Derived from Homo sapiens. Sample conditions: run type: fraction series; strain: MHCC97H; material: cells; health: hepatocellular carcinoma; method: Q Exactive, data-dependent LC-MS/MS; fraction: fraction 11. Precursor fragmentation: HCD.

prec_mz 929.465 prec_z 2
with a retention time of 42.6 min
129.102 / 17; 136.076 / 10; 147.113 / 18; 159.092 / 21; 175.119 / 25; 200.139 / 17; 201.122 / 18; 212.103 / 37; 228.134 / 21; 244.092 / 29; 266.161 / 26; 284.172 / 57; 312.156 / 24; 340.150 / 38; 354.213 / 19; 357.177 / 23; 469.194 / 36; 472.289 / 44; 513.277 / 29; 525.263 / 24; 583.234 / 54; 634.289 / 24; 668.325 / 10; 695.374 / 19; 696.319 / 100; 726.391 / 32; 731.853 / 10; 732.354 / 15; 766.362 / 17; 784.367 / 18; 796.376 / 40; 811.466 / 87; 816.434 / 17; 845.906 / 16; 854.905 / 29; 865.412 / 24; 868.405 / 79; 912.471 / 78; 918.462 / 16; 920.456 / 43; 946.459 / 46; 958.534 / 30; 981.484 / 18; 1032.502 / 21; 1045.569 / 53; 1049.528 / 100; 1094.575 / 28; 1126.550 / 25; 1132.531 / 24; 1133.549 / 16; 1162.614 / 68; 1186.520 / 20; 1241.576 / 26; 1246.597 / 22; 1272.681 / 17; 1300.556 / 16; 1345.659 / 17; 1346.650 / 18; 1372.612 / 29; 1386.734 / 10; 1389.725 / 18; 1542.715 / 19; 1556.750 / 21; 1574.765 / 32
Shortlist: {"(-17.03)-QDIENILHWNVTQHK": "99%"}
Modifications: cyclisation to pyroglutamate on the N-terminus
Formula: C83H124N24O25
Calculated mass: 1856.9169 Da
Share of listed intensity explained: 58%
Cleavages seen: 12 of 14
Measured neutral mass: 1856.915 Da
Order taken from the database: Q1-D2, T12-Q13
Fragment annotation:
129.102 / 17 [y1-18]; 136.076 / 10 [none]; 147.113 / 18 [y1]; 159.092 / 21 [W immonium]; 175.119 / 25 [none]; 200.139 / 17 [internal NI-28]; 201.122 / 18 [internal VT]; 212.103 / 37 [none]; 228.134 / 21 [internal NI]; 244.092 / 29 [internal EN]; 266.161 / 26 [y2-18]; 284.172 / 57 [y2]; 312.156 / 24 [a3]; 340.150 / 38 [b3]; 354.213 / 19 [none]; 357.177 / 23 [internal IEN]; 469.194 / 36 [b4]; 472.289 / 44 [none]; 513.277 / 29 [y4]; 525.263 / 24 [y8^2]; 583.234 / 54 [b5]; 634.289 / 24 [none]; 668.325 / 10 [a6]; 695.374 / 19 [y11^2]; 696.319 / 100 [b6]; 726.391 / 32 [y6]; 731.853 / 10 [none]; 732.354 / 15 [none]; 766.362 / 17 [none]; 784.367 / 18 [none]; 796.376 / 40 [none]; 811.466 / 87 [none]; 816.434 / 17 [y13^2]; 845.906 / 16 [none]; 854.905 / 29 [none]; 865.412 / 24 [none]; 868.405 / 79 [none]; 912.471 / 78 [y7]; 918.462 / 16 [a8]; 920.456 / 43 [p-18^2]; 946.459 / 46 [b8]; 958.534 / 30 [none]; 981.484 / 18 [none]; 1032.502 / 21 [y8-17]; 1045.569 / 53 [none]; 1049.528 / 100 [y8]; 1094.575 / 28 [none]; 1126.550 / 25 [none]; 1132.531 / 24 [b9]; 1133.549 / 16 [none]; 1162.614 / 68 [y9]; 1186.520 / 20 [none]; 1241.576 / 26 [none]; 1246.597 / 22 [b10]; 1272.681 / 17 [none]; 1300.556 / 16 [none]; 1345.659 / 17 [b11]; 1346.650 / 18 [none]; 1372.612 / 29 [none]; 1386.734 / 10 [none]; 1389.725 / 18 [y11]; 1542.715 / 19 [none]; 1556.750 / 21 [b13-18]; 1574.765 / 32 [b13]